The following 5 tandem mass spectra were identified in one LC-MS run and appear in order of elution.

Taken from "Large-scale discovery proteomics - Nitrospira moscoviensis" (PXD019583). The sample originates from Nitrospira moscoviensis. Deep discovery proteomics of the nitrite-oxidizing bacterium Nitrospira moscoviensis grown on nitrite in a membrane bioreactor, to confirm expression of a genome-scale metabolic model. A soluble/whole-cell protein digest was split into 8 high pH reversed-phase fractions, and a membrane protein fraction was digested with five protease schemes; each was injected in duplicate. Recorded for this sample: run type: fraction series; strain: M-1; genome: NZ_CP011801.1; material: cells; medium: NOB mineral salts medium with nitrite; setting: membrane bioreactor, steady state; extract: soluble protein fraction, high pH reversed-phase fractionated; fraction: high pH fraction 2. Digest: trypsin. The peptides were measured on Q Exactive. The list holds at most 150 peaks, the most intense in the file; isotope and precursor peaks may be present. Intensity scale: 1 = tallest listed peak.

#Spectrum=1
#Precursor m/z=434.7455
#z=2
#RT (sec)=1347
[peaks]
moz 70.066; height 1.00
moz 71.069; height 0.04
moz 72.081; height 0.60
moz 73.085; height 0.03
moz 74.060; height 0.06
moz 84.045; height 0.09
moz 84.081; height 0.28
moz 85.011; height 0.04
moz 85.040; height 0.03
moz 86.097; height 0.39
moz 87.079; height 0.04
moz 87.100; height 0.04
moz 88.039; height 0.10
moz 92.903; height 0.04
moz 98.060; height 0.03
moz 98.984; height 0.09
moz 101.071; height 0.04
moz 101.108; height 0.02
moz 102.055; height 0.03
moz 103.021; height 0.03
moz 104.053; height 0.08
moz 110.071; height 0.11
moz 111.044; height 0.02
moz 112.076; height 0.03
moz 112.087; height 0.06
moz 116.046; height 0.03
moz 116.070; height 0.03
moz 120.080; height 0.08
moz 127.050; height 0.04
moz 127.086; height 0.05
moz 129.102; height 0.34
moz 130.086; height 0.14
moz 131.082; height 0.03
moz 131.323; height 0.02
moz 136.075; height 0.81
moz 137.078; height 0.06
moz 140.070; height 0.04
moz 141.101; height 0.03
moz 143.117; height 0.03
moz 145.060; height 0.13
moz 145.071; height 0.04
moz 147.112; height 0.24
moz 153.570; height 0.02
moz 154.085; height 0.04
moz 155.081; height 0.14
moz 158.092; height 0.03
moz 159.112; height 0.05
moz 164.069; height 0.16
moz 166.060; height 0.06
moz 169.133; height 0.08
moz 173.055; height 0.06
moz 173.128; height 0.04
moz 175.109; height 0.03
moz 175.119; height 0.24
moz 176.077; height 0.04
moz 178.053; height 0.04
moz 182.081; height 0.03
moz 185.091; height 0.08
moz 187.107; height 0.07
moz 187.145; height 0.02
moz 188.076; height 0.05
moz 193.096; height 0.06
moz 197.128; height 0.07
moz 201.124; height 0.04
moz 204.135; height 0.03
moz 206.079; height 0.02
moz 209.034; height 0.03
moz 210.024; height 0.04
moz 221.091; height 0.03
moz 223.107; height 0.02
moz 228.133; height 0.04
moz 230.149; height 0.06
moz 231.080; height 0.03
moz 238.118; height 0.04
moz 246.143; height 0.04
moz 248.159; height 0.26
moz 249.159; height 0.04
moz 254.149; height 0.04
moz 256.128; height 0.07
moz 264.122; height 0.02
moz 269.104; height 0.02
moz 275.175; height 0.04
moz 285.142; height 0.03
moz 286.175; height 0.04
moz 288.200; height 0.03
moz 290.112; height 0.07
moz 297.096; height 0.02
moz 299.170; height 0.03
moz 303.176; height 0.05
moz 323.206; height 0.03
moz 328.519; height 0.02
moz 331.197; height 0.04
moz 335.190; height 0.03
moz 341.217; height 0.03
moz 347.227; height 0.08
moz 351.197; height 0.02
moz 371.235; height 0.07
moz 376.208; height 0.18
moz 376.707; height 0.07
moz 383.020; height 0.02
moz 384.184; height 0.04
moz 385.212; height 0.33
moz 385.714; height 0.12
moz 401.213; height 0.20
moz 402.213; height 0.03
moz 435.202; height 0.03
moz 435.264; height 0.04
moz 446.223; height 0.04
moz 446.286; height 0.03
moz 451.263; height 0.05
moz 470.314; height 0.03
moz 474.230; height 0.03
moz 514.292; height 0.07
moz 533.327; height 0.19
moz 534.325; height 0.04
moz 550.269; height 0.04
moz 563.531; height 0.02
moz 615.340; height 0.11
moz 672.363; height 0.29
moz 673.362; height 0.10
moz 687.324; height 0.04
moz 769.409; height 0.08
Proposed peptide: VPGTLPER (high)
Matched intensity: 43%
Protein: L-lysine 2,3-aminomutase (kamA, A0A0K2GHN2)
Ions assigned:
  70.07 imm P
  71.07 imm P M+1
  72.08 imm V
  73.09 imm V M+1
  74.06 imm T
  84.05 imm E-H2O
  86.10 imm L/I
  87.10 imm L/I M+1
  102.06 imm E
  112.09 imm R-NH3
  158.09 y1-NH3
  169.13 a2
  175.12 y1
  197.13 b2
  238.12 internal PGT-H2O
  254.15 b3
  256.13 internal PGT
  299.17 y5-H2O 2+
  376.21 y7-H2O 2+
  376.71 y7-H2O 2+ M+1
  384.18 y3-NH3
  385.21 y7 2+
  385.71 y7 2+ M+1
  401.21 y3
  402.21 y3 M+1
  514.29 y4
  615.34 y5
  672.36 y6
  673.36 y6 M+1
  769.41 y7

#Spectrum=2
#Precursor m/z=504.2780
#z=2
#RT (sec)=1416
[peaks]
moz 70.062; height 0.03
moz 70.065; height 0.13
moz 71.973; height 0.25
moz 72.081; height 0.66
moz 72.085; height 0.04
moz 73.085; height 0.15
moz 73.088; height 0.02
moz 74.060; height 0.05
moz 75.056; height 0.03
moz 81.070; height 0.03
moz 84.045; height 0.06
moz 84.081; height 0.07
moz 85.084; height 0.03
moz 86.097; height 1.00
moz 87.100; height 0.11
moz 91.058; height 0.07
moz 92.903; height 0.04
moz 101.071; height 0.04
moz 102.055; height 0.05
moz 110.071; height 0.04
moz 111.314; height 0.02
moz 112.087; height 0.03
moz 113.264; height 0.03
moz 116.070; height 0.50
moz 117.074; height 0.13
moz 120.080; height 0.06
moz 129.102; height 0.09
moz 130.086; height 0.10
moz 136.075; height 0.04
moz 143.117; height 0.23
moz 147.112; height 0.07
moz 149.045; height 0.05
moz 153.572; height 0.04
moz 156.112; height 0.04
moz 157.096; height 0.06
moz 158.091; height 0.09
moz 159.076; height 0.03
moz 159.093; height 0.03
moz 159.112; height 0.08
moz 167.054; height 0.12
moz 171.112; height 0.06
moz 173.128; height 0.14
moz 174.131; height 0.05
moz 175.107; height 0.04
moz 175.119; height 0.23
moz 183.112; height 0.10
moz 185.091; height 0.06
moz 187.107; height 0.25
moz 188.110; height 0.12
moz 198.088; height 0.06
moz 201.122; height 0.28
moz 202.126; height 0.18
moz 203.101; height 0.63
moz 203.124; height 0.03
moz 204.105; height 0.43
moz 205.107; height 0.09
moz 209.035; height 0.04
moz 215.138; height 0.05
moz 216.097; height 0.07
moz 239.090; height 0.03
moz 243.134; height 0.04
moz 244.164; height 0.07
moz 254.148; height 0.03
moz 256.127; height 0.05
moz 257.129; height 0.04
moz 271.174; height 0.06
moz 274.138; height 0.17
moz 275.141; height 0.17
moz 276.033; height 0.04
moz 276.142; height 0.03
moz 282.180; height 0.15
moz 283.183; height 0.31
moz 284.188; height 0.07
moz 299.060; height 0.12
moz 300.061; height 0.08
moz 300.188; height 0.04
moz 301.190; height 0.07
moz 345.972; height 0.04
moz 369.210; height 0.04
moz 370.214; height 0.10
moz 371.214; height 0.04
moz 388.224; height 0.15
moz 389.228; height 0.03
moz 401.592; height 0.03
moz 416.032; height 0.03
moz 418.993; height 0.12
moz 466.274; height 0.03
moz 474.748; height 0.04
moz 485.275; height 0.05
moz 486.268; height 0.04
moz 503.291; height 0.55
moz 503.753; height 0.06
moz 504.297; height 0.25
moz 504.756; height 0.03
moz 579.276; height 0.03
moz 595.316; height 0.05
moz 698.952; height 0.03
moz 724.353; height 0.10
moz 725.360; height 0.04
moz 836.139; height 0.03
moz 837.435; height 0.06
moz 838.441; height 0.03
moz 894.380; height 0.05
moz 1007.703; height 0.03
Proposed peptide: GIIEEYRK (high)
Matched intensity: 20%
Protein: Threonine synthase (thrC, A0A0K2GIS5)
Ions assigned:
  84.05 imm E-H2O
  84.08 imm K-NH3
  86.10 imm L/I
  87.10 imm L/I M+1
  102.06 imm E
  112.09 imm R-NH3
  129.10 y1-H2O
  130.09 y1-NH3
  136.08 imm Y
  143.12 a2
  147.11 y1
  171.11 b2
  466.27 y3
  595.32 y4
  724.35 y5
  725.36 y5 M+1
  837.44 y6
  838.44 y6 M+1

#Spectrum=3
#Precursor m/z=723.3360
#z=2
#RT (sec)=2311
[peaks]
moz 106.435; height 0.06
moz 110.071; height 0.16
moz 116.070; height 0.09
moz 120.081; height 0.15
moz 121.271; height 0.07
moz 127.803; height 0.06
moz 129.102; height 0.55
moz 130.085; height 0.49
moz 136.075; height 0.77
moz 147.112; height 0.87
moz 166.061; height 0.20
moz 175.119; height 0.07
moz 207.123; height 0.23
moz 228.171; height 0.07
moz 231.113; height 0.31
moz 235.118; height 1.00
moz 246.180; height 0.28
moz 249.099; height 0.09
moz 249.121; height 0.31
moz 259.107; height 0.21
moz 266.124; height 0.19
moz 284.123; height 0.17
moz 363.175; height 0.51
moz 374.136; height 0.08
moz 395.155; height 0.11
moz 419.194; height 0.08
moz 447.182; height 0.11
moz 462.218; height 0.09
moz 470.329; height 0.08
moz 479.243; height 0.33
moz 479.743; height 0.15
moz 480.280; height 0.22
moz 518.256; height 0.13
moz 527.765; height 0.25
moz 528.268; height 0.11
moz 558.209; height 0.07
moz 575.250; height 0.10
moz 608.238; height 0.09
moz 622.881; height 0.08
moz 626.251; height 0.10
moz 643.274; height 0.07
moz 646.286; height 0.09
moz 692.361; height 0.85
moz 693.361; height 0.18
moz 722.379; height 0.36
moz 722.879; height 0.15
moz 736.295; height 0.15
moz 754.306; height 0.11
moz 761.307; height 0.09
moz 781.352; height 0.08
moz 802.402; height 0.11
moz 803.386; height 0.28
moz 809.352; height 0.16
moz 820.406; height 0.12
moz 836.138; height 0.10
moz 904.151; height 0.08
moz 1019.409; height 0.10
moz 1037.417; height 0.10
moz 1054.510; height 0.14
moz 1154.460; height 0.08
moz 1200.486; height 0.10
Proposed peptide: EFDPHQPDAYVK (high)
Matched intensity: 78%
Protein: Putative nitrate ABC transporter, nitrate binding protein NrtA (NITMOv2_1271, A0A0K2GA00)
Ions assigned:
  110.07 imm H
  120.08 imm F
  129.10 y1-H2O
  130.09 y1-NH3
  136.08 imm Y
  147.11 y1
  207.12 internal PH-CO
  228.17 y2-H2O
  235.12 internal PH
  246.18 y2
  249.12 a2
  259.11 b2-H2O
  266.12 internal HQ
  284.12 internal PDA
  363.18 internal PHQ
  374.14 b3-H2O
  447.18 internal PDAY
  479.24 y8 2+
  479.74 y8 2+ M+1
  480.28 y4
  527.77 y9 2+
  528.27 y9 2+ M+1
  575.25 internal PHQPD
  608.24 b5-H2O
  626.25 b5
  646.29 internal PHQPDA
  692.36 y6
  693.36 y6 M+1
  736.30 b6-H2O
  754.31 b6
  802.40 y7-H2O
  803.39 y7-NH3
  820.41 y7
  1019.41 b9-H2O
  1037.42 b9
  1054.51 y9
  1200.49 b10

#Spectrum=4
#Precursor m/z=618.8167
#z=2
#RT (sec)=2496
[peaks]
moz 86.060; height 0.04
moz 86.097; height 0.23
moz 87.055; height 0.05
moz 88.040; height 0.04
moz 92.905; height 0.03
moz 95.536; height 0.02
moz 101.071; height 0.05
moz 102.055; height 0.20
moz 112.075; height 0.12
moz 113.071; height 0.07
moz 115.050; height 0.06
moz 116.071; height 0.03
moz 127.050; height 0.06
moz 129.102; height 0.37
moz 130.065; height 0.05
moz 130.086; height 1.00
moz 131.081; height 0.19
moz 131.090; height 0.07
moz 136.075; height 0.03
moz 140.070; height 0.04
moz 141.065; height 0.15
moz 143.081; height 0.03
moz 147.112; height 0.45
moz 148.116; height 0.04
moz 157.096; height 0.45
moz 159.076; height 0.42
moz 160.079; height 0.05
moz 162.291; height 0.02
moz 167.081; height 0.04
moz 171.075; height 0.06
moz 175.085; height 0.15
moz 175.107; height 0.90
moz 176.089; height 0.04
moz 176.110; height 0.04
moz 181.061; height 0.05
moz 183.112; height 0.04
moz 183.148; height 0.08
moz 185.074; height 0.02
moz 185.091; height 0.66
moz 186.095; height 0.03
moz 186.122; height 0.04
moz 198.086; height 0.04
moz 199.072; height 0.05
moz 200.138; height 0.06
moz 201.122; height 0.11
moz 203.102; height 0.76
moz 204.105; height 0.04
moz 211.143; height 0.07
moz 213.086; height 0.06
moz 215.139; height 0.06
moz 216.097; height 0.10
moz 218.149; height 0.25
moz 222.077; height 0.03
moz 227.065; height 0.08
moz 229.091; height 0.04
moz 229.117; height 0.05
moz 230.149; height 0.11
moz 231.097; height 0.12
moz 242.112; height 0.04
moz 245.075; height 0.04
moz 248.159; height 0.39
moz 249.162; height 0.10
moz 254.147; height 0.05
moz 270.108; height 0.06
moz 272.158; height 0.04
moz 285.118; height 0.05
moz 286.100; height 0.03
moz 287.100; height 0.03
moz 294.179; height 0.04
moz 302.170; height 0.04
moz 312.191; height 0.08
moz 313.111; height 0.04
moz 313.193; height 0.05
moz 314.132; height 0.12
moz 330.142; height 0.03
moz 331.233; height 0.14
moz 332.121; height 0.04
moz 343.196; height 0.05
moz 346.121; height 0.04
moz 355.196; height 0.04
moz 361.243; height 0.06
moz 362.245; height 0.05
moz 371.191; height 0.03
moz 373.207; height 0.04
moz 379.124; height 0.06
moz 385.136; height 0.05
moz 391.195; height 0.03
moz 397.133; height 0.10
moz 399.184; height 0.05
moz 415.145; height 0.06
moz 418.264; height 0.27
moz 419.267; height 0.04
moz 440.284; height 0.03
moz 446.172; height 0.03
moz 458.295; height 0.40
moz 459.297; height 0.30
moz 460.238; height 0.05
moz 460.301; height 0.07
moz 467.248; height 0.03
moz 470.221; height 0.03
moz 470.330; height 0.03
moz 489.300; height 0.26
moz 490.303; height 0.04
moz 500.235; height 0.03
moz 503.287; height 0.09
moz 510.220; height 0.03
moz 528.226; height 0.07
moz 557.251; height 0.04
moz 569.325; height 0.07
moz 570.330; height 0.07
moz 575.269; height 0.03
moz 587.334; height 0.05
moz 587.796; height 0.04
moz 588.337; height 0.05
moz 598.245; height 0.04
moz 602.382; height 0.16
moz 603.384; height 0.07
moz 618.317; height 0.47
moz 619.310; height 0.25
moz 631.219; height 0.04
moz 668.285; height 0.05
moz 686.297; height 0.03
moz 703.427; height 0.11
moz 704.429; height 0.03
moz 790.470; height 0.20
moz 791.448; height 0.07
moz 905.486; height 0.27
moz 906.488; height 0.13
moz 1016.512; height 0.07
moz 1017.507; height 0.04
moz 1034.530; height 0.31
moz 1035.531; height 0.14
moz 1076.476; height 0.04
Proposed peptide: TTEDSTLASLAK (high)
Matched intensity: 59%
Protein: Phosphoesterase (trpH, A0A0K2GB99)
Ions assigned:
  86.10 imm L/I
  88.04 imm D
  102.06 imm E
  129.10 y1-H2O
  130.09 y1-NH3
  131.08 internal AS-CO
  131.09 y1-NH3 M+1
  141.07 internal AS-H2O
  147.11 y1
  148.12 y1 M+1
  159.08 internal AS
  160.08 internal AS M+1
  175.11 a2
  176.11 a2 M+1
  185.09 b2-H2O
  186.10 b2-H2O M+1
  200.14 y2-H2O
  201.12 y2-NH3
  203.10 b2
  204.11 b2 M+1
  213.09 internal TE-H2O
  215.14 internal TL
  218.15 y2
  227.07 internal ED-H2O
  231.10 internal TE
  245.08 internal ED
  254.15 internal LAS-H2O
  272.16 internal LAS
  302.17 internal STL
  314.13 b3-H2O
  331.23 y3
  343.20 internal ASLA
  346.12 internal TED
  373.21 internal STLA
  418.26 y4
  419.27 y4 M+1
  489.30 y5
  490.30 y5 M+1
  602.38 y6
  603.38 y6 M+1
  703.43 y7
  704.43 y7 M+1
  790.47 y8
  905.49 y9
  906.49 y9 M+1
  1016.51 y10-H2O
  1017.51 y10-H2O M+1
  1034.53 y10
  1035.53 y10 M+1

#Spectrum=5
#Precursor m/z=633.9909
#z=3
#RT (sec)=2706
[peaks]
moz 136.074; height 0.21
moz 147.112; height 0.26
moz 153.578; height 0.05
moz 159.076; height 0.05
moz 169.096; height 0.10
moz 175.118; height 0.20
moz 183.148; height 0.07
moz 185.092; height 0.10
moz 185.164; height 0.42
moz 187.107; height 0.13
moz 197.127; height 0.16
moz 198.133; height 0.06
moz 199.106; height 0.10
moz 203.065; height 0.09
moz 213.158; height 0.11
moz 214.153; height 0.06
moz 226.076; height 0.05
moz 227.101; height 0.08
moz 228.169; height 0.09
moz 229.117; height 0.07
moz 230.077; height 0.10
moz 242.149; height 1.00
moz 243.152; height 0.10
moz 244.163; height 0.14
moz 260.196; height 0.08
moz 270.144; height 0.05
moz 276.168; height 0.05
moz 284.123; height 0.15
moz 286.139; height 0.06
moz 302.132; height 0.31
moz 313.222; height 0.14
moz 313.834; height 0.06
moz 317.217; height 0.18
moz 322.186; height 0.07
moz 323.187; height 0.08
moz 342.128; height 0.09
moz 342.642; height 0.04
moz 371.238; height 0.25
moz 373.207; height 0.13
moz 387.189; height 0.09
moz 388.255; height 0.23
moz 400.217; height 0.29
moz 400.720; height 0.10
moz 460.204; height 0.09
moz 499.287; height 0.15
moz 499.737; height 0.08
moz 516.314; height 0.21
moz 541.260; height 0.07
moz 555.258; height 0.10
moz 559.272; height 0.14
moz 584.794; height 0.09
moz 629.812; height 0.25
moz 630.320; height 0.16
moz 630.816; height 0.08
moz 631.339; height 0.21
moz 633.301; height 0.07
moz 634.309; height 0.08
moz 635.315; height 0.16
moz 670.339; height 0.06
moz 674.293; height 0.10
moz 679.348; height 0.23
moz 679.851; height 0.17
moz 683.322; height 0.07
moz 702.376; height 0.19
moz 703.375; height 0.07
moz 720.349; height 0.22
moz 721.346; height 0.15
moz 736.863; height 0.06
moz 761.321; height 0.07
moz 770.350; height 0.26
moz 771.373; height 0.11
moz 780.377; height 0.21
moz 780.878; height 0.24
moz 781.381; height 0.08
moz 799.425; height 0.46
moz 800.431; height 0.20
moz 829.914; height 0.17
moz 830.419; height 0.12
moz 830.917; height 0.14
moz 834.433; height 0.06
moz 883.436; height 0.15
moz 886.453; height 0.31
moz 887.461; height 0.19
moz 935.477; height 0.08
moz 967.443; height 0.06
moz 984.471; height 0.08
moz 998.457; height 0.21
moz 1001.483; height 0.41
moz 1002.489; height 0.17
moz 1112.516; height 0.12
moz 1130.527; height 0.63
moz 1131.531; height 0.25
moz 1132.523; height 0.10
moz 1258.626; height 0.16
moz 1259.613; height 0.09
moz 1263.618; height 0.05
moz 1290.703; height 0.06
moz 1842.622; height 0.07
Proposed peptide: GALVSDVKEDSPADQAGLK (high)
Matched intensity: 64%
Protein: Putative periplasmic serine endoprotease DegP-like (NITMOv2_0222, A0A0K2G6R1)
Ions assigned:
  147.11 y1
  169.10 internal PA
  185.09 internal SP
  185.16 internal LV-CO
  187.11 internal VS
  203.07 internal SD
  213.16 internal LV
  214.15 a3
  228.17 internal VK
  242.15 b3
  243.15 b3 M+1
  260.20 y2
  284.12 internal PAD
  302.13 internal VSD
  317.22 y3
  388.26 y4
  400.22 y8 2+
  400.72 y8 2+ M+1
  460.20 internal KEDS
  499.29 y5-NH3
  516.31 y5
  629.81 y12 2+
  631.34 y6
  670.34 y13-H2O 2+
  679.35 y13 2+
  679.85 y13 2+ M+1
  702.38 y7
  703.38 y7 M+1
  736.86 y14 2+
  771.37 y15-H2O 2+
  780.38 y15 2+
  780.88 y15 2+ M+1
  781.38 y15 2+ M+2
  799.43 y8
  800.43 y8 M+1
  829.91 y16 2+
  830.42 y16 2+ M+1
  830.92 y16 2+ M+2
  886.45 y9
  887.46 y9 M+1
  984.47 y10-NH3
  1001.48 y10
  1002.49 y10 M+1
  1112.52 y11-H2O
  1130.53 y11
  1131.53 y11 M+1
  1258.63 y12